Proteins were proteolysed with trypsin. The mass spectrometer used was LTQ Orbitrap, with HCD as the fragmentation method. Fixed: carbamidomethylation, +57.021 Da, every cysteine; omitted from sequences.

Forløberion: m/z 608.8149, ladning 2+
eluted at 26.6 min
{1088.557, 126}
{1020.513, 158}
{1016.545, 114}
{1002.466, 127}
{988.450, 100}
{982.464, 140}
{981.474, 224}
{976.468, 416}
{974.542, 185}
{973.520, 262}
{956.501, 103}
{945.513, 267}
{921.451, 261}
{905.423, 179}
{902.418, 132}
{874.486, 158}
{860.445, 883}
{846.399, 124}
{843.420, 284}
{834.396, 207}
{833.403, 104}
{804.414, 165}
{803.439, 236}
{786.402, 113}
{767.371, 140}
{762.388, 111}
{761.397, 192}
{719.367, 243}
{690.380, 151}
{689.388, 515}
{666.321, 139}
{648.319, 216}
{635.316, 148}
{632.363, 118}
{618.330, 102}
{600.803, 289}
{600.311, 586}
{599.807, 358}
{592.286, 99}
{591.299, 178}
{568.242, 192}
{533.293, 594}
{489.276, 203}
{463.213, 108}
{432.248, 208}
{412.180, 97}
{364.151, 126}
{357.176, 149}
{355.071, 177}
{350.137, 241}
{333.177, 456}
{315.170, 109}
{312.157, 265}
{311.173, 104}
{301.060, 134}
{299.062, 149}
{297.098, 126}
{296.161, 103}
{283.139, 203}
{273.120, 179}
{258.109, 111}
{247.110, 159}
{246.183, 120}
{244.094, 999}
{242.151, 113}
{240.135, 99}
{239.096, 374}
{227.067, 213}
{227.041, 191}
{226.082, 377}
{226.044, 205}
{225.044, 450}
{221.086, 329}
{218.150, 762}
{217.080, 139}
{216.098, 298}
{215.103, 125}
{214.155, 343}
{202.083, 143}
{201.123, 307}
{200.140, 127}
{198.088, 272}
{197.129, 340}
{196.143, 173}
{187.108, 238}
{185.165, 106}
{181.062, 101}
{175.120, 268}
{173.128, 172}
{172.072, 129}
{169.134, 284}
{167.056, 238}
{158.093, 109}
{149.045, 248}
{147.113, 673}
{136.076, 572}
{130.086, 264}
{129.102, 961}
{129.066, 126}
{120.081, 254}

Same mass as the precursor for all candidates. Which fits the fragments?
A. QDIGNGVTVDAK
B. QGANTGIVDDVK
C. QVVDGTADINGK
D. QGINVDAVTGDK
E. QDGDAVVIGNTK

Best fit: A
Series b and y, matched ions: 13 for A, 3 for B, 3 for C, 3 for D and 4 for E.

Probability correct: 99%
Annotation: 129.10: y1-18; 130.09: y1-17; 147.11: y1; 172.07: int(GN); 187.11: int(VD-28); 200.14: y2-18; 201.12: y2-17; 215.10: int(VD); 216.10: a2; 218.15: y2; 226.08: b2-18; 227.07: b2-17; 244.09: b2; 315.17: y3-18; 333.18: y3; 357.18: b3; 432.25: y4; 533.29: y5; 568.24: b6-17; 599.81: prec-18^2; 600.31: prec-17^2; 632.36: y6; 666.32: b7-18; 689.39: y7; 767.37: b8-18; 786.40: y8-17; 803.44: y8; 843.42: y9-17; 860.45: y9; 956.50: y10-17; 973.52: y10; 981.47: b10-18; 982.46: b10-17; 1088.56: y11